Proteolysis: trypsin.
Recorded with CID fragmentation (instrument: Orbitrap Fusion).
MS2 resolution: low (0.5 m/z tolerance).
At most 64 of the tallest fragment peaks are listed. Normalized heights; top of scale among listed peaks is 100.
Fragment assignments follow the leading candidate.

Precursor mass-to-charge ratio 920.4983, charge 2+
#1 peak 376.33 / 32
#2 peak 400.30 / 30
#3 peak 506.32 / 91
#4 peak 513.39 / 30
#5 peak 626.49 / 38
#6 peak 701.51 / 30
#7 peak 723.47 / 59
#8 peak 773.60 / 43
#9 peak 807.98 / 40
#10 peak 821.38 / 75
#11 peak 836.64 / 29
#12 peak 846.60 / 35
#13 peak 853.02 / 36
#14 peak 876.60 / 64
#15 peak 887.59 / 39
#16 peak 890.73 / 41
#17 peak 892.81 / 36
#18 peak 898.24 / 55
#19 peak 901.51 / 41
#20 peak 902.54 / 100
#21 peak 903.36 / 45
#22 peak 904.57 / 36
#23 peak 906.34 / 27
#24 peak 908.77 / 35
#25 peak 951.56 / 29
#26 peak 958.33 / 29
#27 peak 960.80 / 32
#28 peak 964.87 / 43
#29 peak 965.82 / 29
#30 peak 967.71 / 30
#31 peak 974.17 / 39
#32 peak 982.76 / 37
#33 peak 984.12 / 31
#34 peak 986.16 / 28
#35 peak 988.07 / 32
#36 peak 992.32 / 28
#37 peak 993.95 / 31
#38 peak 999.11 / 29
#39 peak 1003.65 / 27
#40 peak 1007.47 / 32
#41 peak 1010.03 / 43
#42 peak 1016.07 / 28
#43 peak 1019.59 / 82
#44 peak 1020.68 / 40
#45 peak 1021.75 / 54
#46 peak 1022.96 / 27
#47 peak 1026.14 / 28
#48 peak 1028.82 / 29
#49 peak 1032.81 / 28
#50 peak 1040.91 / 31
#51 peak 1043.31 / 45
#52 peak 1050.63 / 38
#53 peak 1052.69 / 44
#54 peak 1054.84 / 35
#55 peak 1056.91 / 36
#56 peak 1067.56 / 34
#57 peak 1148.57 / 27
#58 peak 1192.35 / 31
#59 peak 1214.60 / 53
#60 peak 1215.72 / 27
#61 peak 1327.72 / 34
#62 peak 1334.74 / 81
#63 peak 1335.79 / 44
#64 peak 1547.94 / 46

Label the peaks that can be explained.
m/z 400.30: b2+
m/z 506.32: y4+
m/z 513.39: b3+
m/z 626.49: b4+
m/z 773.60: b5+
m/z 821.38: y7+
m/z 876.60: a6+
m/z 1019.59: b7+
m/z 1020.68: b7+ 13C
m/z 1067.56: y9+
m/z 1148.57: b8+
m/z 1214.60: y10+
m/z 1215.72: y10+ 13C
m/z 1327.72: y11+
m/z 1334.74: b10+
m/z 1335.79: b10+ 13C

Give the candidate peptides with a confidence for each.
[TMT6plex]-GLLLFMDEADAFLR 0.99

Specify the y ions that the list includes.
y4, y7, y9, y10 and y11.

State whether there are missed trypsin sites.
No missed sites.

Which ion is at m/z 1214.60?
The peak at m/z 1214.60 comes from y10+, that is, the last 10 residues (FMDEADAFLR), charge 1+.